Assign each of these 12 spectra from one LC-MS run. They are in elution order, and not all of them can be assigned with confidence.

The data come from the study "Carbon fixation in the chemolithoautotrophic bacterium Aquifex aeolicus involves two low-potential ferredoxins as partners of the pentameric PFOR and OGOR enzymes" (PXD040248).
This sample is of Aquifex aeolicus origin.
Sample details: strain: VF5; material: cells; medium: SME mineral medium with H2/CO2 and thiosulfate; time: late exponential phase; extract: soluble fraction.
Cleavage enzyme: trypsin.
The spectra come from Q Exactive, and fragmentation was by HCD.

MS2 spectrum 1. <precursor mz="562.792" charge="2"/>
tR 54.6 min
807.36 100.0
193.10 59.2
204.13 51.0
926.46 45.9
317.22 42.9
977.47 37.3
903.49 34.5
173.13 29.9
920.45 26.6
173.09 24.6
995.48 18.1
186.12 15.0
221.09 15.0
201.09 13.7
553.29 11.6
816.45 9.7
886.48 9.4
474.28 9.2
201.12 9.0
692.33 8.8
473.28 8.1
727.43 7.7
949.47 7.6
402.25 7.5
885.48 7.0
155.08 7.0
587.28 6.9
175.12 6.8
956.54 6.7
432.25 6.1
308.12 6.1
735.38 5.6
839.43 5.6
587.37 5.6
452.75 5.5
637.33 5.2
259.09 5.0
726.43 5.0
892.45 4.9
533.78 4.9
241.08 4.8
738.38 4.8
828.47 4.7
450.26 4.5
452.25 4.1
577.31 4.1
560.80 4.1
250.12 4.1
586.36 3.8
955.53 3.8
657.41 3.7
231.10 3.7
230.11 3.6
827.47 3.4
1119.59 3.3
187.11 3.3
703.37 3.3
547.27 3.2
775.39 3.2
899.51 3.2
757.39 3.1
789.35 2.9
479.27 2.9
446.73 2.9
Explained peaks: 204.13 y2, 317.22 y3, 432.25 y4, 547.27 y5, 703.37 y6, 816.45 y7, 903.49 y8, 452.25 y8²⁺, 533.78 y9²⁺, 221.09 b2, 308.12 b3, 577.31 b5, 692.33 b6, 807.36 b7, 920.45 b8, 977.47 b9, 186.12 y2-H2O, 187.11 y2-NH3, 885.48 y8-H2O, 789.35 b7-H2O, 193.10 a2, 892.45 a8, 949.47 a9, 553.29 parent-H2O²⁺, 173.13 int. SL-CO, 201.12 int. SL, 452.75 y8²⁺+i, 886.48 y8-H2O+i
Matches:
1. GYSLRDDLGK as its M+1 isotope: 99%
PTMs: none; Explained intensity: 67%

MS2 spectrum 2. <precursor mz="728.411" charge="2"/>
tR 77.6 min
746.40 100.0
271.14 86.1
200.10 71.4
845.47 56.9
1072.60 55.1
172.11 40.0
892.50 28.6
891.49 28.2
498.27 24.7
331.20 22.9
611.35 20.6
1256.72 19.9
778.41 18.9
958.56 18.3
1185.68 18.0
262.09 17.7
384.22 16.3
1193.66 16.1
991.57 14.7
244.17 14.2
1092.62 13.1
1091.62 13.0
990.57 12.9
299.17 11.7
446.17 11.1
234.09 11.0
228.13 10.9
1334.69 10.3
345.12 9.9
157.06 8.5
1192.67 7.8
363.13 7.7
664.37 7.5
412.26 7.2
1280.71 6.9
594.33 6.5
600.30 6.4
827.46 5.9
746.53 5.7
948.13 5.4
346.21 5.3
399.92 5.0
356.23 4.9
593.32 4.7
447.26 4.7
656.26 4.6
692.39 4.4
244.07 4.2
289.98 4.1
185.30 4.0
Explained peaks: 346.21 y4, 447.26 y5, 746.40 y8, 845.47 y9, 958.56 y10, 1072.60 y11, 1185.68 y12, 1256.72 y13, 200.10 b2, 271.14 b3, 384.22 b4, 498.27 b5, 611.35 b6, 827.46 y9-H2O, 891.49 b9-NH3, 172.11 a2, 356.23 a4, 228.13 int. IN, 299.17 int. AIN, 412.26 int. AINI, 892.50 b9-NH3+i
Matches:
1. (+57.02)-AAAINIVPTTTGAAK: 70%

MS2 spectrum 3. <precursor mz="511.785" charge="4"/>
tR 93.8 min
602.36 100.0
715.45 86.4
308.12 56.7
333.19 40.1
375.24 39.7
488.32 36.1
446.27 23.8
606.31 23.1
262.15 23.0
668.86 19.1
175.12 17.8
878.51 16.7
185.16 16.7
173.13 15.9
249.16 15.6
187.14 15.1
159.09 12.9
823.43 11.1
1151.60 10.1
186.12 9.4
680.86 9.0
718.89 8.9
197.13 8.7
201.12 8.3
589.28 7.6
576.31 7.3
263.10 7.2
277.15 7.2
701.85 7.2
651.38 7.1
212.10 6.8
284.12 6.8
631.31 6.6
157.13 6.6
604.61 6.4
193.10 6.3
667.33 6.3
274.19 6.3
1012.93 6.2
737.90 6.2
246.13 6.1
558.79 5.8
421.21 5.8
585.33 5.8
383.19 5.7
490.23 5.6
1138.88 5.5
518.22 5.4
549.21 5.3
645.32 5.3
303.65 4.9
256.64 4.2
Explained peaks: 175.12 y1, 333.19 y3, 446.27 y4, 606.31 y5, 303.65 y5²⁺, 680.86 y12²⁺, 186.12 b2, 668.86 b13²⁺, 589.28 y5-NH3, 284.12 int. PGE, 383.19 int. PGEV
Matches:
1. GKPGEVLALRDEAVC(+57.02)IGTR as its M+3 isotope: 90%
PTMs: carbamidomethylation on C15; Explained intensity: 21%

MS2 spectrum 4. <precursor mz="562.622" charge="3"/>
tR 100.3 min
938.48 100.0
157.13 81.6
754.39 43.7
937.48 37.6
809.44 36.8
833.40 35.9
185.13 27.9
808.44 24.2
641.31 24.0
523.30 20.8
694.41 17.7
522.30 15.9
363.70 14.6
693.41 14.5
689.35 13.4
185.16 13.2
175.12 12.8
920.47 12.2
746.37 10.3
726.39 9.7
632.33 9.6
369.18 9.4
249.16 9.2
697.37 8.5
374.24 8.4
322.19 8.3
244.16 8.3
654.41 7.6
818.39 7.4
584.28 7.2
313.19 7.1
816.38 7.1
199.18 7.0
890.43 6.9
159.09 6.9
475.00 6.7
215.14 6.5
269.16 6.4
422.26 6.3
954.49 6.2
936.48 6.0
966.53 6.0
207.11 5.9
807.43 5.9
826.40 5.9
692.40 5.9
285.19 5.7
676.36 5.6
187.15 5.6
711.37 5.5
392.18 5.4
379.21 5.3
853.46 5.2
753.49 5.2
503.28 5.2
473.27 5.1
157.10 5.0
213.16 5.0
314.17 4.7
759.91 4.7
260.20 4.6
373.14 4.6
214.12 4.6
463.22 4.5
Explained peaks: 260.20 y2, 374.24 y3, 503.28 y4, 632.33 y5, 746.37 y6, 833.40 y7, 185.13 b2, 322.19 b3, 641.31 b5, 754.39 b6, 853.46 b7, 816.38 y7-NH3, 157.13 a2, 726.39 a6, 373.14 int. NEE
Matches:
1. ALHFD(+57.02)LVSNEENLK: 40%
2. ALH(+57.02)FDLVSNEENLK: 25%
3. (+57.02)-ALHFDLVSNEENLK: 5%

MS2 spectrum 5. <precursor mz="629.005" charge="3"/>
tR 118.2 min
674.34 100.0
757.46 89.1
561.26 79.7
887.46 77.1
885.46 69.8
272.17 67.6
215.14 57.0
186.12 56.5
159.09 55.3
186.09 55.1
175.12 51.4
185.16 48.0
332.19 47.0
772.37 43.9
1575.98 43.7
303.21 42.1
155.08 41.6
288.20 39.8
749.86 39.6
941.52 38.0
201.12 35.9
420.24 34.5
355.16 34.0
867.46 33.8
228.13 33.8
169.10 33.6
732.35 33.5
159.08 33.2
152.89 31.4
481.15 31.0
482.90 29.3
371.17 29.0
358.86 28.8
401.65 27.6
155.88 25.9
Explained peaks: 332.19 y4, 561.26 y6, 674.34 y7, 887.46 y9, 186.09 b2, 772.37 b7, 885.46 b8, 186.12 y2-H2O, 867.46 b8-H2O
Matches:
1. (+57.02)-AGIDKETLINVLNDGAGK: 35%

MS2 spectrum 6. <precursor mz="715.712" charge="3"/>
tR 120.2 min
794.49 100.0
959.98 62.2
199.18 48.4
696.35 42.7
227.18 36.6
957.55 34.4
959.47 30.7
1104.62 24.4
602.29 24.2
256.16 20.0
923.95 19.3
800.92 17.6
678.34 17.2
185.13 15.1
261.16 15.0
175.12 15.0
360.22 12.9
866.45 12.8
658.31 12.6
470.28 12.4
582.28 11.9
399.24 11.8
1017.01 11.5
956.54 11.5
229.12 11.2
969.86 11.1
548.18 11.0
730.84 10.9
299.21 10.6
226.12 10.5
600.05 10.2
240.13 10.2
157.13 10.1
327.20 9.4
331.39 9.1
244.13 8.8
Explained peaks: 261.16 y2, 360.22 y3, 800.92 y14²⁺, 866.45 y15²⁺, 923.95 y16²⁺, 959.47 y17²⁺, 227.18 b2, 244.13 y2-NH3, 199.18 a2, 327.20 int. QVV, 959.98 y17²⁺+i
Matches:
1. ILADMAVRDPQAFEQVVNK as its M+1 isotope: 90%
PTMs: none; Explained intensity: 37%

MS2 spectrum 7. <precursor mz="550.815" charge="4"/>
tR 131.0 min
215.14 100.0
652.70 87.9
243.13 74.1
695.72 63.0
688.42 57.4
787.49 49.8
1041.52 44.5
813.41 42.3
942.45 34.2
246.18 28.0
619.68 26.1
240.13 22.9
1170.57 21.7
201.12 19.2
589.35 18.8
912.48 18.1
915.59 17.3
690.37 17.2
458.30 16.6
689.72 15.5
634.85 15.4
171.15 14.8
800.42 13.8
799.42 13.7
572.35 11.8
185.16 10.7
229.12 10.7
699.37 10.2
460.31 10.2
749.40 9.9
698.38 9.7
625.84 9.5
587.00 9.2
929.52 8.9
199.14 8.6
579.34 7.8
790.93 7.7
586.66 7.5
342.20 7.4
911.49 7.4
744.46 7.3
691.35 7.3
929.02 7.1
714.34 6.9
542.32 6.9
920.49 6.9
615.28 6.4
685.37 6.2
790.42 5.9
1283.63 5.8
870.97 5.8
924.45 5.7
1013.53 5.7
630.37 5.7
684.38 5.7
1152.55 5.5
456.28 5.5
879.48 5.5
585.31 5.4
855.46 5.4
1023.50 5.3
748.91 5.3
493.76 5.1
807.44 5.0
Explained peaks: 246.18 y2, 460.31 y4, 589.35 y5, 688.42 y6, 787.49 y7, 915.59 y8, 458.30 y8²⁺, 572.35 y10²⁺, 879.48 y15²⁺, 586.66 y15³⁺, 929.02 y16²⁺, 619.68 y16³⁺, 652.70 y17³⁺, 695.72 y18³⁺, 243.13 b2, 342.20 b3, 920.49 b16²⁺, 870.97 y15-NH3²⁺, 911.49 b16-H2O²⁺, 215.14 a2, 171.15 int. VV-CO, 199.14 int. VV, 201.12 int. EV-CO, 229.12 int. EV, 456.28 int. VEKV, 587.00 y15³⁺+i, 929.52 y16²⁺+i
Matches:
1. IEVVVRDEDVEKVVETIVK as its M+2 isotope: 99%
PTMs: none; Explained intensity: 61%

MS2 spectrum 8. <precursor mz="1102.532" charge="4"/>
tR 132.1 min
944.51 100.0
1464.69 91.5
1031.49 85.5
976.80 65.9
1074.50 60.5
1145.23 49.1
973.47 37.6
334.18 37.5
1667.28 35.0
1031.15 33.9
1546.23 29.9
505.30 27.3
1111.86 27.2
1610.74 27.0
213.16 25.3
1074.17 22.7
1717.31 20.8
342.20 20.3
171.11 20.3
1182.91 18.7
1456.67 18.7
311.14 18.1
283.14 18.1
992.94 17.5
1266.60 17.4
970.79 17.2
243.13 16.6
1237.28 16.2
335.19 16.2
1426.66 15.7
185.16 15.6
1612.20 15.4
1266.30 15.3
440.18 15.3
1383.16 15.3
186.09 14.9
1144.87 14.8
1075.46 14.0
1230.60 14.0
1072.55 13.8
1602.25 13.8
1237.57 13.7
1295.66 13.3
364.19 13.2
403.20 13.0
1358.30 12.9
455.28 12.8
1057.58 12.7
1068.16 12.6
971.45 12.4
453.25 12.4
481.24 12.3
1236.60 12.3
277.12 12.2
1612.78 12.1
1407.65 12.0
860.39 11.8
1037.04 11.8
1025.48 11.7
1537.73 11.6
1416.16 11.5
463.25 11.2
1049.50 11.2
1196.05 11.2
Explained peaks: 335.19 y3, 505.30 y5, 944.51 y9, 1057.58 y10, 1416.16 y24²⁺, 1464.69 y25²⁺, 976.80 y25³⁺, 1546.23 y26²⁺, 1031.15 y26³⁺, 1610.74 y27²⁺, 1074.17 y27³⁺, 1667.28 y28²⁺, 1111.86 y28³⁺, 1144.87 y29³⁺, 171.11 b2, 334.18 b3, 481.24 b4, 860.39 b7, 973.47 b8, 1407.65 y24-NH3²⁺, 453.25 a4, 185.16 int. LV-CO, 213.16 int. LV, 243.13 int. IE, 277.12 int. FE, 283.14 int. YF-CO, 311.14 int. YF, 342.20 int. VIE, 364.19 int. SYL, 440.18 int. YFE, 455.28 int. LVIE, 463.25 int. SYLV, 1031.49 y26³⁺+i, 1074.50 y27³⁺+i
Matches:
1. VAYFESYLVIEYPNEEEEEKFEKDEHTIPLNDGISTK as its M+2 isotope: 90%
PTMs: none; Explained intensity: 68%

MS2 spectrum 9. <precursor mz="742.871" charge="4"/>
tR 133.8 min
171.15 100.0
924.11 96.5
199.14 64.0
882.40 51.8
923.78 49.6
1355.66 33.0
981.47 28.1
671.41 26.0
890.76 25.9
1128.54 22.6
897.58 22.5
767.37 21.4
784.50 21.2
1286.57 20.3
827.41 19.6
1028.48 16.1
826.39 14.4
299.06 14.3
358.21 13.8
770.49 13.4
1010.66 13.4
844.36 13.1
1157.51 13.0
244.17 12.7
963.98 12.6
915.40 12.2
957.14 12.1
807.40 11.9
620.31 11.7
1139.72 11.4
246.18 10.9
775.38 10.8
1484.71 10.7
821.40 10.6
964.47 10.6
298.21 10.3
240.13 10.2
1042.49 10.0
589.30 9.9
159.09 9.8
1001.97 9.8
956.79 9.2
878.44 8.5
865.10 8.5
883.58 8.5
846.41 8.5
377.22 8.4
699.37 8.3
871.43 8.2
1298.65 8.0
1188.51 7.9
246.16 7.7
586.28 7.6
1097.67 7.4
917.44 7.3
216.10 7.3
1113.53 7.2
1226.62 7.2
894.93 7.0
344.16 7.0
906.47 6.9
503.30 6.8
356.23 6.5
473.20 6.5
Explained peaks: 246.18 y2, 377.22 y3, 620.31 y5, 767.37 y6, 882.40 y7, 981.47 y8, 1128.54 y9, 1298.65 y11, 871.43 y15²⁺, 890.76 y23³⁺, 923.78 y24³⁺, 956.79 y25³⁺, 199.14 b2, 298.21 b3, 1042.49 b9, 1113.53 b10, 1226.62 b11, 1355.66 b12, 1484.71 b13, 821.40 b22³⁺, 171.15 a2, 356.23 int. KGGL, 159.09 imm(W), 924.11 y24³⁺+i
Matches:
1. VVVWDRDGDALEEKGGLFVDFNEMVK as its M+1 isotope: 99%
PTMs: none; Explained intensity: 57%

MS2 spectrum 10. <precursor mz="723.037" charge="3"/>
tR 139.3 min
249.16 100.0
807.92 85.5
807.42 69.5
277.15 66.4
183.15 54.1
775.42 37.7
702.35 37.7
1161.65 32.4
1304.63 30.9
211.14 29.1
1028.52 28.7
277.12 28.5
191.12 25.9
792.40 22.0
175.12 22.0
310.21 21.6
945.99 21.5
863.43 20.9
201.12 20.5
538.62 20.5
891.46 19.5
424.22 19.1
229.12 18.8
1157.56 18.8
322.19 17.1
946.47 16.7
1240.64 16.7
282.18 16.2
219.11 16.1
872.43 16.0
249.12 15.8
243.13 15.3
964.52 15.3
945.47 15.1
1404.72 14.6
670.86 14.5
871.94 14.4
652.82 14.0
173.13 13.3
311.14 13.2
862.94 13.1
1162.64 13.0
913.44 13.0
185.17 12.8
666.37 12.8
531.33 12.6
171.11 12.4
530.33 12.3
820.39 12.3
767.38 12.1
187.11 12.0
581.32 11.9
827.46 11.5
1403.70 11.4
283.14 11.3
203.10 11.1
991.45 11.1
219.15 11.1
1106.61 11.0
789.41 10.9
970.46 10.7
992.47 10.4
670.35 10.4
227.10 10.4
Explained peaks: 175.12 y1, 530.33 y4, 792.40 y6, 891.46 y7, 1028.52 y8, 1157.56 y9, 1304.63 y10, 652.82 y10²⁺, 1403.70 y11, 702.35 y11²⁺, 807.42 y13²⁺, 871.94 y14²⁺, 945.47 y15²⁺, 277.15 b2, 424.22 b3, 827.46 y7-CH4SO, 964.52 y8-CH4SO, 670.35 y11-CH4SO²⁺, 775.42 y13-CH4SO²⁺, 862.94 y14-H2O²⁺, 863.43 y14-NH3²⁺, 249.16 a2, 310.21 int. PIV, 531.33 y4+i, 670.86 y11-CH4SO²⁺+i, 807.92 y13²⁺+i, 1404.72 y11+i
Matches:
1. LYFEPIVFEHVM(+15.99)DIIER as its M+1 isotope: 99%
PTMs: oxidation on M12; Explained intensity: 55%

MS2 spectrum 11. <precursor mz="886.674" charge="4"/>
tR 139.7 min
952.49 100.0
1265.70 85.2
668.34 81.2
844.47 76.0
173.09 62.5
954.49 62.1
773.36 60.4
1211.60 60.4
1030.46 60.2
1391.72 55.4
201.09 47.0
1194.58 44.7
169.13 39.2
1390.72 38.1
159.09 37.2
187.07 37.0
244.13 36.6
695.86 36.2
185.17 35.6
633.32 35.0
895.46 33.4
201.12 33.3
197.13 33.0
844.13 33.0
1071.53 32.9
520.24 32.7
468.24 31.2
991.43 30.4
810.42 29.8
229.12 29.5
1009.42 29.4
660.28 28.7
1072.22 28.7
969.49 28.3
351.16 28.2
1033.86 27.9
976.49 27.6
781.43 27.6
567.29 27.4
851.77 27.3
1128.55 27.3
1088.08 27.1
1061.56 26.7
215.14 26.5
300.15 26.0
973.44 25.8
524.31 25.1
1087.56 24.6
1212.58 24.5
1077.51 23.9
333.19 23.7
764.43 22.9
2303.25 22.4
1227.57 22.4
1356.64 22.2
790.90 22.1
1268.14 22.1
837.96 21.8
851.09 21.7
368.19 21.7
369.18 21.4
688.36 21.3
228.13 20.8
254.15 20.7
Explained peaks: 333.19 y2, 567.29 y4, 668.34 y5, 781.43 y6, 895.46 y7, 952.49 y8, 1194.58 y11, 1390.72 y13, 695.86 y13²⁺, 173.09 b2, 244.13 b3, 520.24 b5, 633.32 b6, 1009.42 b9, 991.43 b9-H2O, 254.15 int. PVG, 300.15 int. LGE, 368.19 int. PVGN, 660.28 int. PDYHF, 773.36 int. PDYHFI, 159.09 imm(W), 1391.72 y13+i
Matches:
1. TAAFEIC(+57.02)DTLGEAPDYHFIPVGNAGNITAYWK as its M+2 isotope: 90%
PTMs: carbamidomethylation on C7; Explained intensity: 39%

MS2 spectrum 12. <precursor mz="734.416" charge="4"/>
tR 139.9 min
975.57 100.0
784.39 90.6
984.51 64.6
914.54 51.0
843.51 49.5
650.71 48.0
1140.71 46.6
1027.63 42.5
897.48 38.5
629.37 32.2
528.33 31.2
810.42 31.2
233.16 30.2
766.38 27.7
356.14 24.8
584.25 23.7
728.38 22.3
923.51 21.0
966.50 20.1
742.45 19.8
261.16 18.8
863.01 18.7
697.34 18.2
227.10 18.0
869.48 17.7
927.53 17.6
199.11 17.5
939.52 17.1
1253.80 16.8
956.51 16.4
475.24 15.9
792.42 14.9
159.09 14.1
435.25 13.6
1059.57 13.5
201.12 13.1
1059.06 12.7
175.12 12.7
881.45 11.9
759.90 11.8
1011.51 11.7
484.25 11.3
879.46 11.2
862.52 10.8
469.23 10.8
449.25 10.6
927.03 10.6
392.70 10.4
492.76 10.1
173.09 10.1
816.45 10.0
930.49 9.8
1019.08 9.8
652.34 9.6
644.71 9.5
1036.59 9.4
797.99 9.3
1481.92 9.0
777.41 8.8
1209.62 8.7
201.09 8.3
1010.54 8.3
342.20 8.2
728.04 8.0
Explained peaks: 175.12 y1, 528.33 y4, 629.37 y5, 742.45 y6, 843.51 y7, 914.54 y8, 1027.63 y9, 1140.71 y10, 1253.80 y11, 1481.92 y13, 797.99 y14²⁺, 862.52 y15²⁺, 927.03 y16²⁺, 975.57 y17²⁺, 650.71 y17³⁺, 1019.08 y18²⁺, 201.09 b2, 784.39 b7, 392.70 b7²⁺, 897.48 b8, 449.25 b8²⁺, 984.51 b9, 492.76 b9²⁺, 1010.54 b18²⁺, 652.34 b6-H2O, 766.38 b7-H2O, 879.46 b8-H2O, 966.50 b9-H2O, 484.25 b9-NH3²⁺, 173.09 a2, 869.48 a8, 956.51 a9, 199.11 int. TP, 201.12 int. LS, 227.10 int. PE, 342.20 int. LDL, 356.14 int. PEE, 469.23 int. PEEL, 697.34 int. PEELDL, 863.01 y15²⁺+i, 927.53 y16²⁺+i
Matches:
1. EALREANLSPEELDLIILATLTPQKR as its M+1 isotope: 99%
PTMs: none; Explained intensity: 74%